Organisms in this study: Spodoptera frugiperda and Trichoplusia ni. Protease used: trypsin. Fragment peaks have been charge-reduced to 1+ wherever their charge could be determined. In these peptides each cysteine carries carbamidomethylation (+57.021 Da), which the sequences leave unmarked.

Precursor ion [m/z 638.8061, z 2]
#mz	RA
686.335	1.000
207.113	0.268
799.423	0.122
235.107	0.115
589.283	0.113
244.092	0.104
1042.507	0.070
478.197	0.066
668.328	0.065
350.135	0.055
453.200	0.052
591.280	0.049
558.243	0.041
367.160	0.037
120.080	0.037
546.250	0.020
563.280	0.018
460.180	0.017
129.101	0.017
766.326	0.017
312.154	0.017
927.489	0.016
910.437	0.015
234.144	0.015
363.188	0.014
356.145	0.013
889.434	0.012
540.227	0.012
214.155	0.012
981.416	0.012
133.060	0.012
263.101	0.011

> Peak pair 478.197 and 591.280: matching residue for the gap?
Gap 113.083: leucine or isoleucine (L/I), residue mass 113.084.

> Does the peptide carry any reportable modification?
None.

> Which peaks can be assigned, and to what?
y2 +SK: 234.144
y3 +E: 363.188
y5 +PE: 589.283
y6 +P: 686.335
y7 +L: 799.423
y8 +Q: 927.489
y9 +D: 1042.507
b2 +SF: 235.107
b3 +D: 350.135
b4 +Q: 478.197
b5 +L: 591.280
y1-H2O: 129.101
y6-H2O: 668.328
b4-H2O: 460.180
a2: 207.113
a5: 563.280
internal DQ: 244.092
internal FD: 263.101
internal PEE: 356.145
internal PPEE: 453.200
imm F: 120.080

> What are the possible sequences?
SFDQLPPEESK, probability 99%

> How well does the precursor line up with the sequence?
Calculated m/z: 638.8064; error: -0.5 ppm.